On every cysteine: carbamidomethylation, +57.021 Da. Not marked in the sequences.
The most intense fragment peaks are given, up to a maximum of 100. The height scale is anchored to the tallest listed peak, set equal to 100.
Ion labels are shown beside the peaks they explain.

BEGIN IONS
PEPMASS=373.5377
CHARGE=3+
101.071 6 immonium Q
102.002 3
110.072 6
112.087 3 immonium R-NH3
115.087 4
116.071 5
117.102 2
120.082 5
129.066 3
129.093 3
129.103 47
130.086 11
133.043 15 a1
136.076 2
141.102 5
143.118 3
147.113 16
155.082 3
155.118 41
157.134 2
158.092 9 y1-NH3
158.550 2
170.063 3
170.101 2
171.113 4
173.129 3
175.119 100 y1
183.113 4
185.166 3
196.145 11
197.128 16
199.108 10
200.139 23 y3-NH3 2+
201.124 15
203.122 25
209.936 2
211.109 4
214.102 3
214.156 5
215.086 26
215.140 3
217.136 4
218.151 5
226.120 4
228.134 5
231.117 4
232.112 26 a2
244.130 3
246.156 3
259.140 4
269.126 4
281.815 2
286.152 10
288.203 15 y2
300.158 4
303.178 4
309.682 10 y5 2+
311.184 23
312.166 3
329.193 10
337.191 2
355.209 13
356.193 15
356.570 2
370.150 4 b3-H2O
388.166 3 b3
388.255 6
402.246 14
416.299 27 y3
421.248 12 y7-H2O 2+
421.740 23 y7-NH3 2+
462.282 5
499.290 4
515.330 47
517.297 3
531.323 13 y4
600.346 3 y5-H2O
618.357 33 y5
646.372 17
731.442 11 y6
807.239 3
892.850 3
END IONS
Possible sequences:
#1 CVQLSDKIR, secure, 99%
PTMs: only the fixed ones | Chemical formula: C46H83N15O15S | Monoisotopic mass: 1117.5914 Da | Error: -0.1 ppm | Explained intensity: 39% | Bonds covered: 6 of 8 | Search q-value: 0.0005 | Organism: Neurospora crassa

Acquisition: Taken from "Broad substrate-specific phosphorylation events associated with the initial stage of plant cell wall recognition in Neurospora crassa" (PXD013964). The sample material stems from Neurospora crassa. Experimental condition: strain: FGSC 2489; genotype: wild type; medium: Vogel's salts, pre-grown on 2% sucrose; treatment: D-galacturonic acid + L-rhamnose; dose: 1 mM each; time: 2 minute. Peptides were produced with trypsin as the protease. Spectrometer: Q Exactive.